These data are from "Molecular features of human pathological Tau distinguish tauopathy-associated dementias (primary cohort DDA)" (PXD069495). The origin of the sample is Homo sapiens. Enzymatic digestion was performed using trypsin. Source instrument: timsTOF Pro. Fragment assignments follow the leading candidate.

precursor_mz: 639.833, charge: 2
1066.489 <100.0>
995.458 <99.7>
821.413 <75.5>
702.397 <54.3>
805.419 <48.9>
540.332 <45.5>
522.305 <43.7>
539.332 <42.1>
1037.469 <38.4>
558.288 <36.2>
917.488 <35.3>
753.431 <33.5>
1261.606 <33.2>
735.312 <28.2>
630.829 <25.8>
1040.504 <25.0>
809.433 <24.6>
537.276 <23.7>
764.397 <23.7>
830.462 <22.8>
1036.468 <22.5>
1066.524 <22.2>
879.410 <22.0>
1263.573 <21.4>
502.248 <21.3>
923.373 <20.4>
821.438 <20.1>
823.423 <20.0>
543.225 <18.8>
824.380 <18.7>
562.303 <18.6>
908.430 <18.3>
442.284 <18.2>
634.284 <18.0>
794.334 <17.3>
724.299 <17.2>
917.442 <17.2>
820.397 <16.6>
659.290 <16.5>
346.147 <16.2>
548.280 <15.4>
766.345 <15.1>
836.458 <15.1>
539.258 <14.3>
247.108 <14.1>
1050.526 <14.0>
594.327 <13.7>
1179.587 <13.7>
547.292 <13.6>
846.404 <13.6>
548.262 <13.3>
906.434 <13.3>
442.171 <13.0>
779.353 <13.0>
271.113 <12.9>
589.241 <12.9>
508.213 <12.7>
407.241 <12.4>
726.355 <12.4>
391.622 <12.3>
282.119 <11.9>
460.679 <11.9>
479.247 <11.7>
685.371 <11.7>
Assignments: 537.276 y4, 764.397 y6 +LN, 821.413 y7 +G, 995.458 y8 +C(+71.04), 1066.489 y9 +A, 1179.587 y10 +L, 634.284 y5-NH3, 630.829 precursor-H2O++
Interpretation: VLAC(+71.04)GLNEFNK, 99%
Modifications: propionamide on C4; Elemental formula: C56H91N15O17S; Monoisotopic mass: 1277.6438 Da; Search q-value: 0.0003; Protein match: Serine/threonine-protein kinase Nek9 (NEK9, Q8TD19); Order taken from the database: L6-N7, E8-K11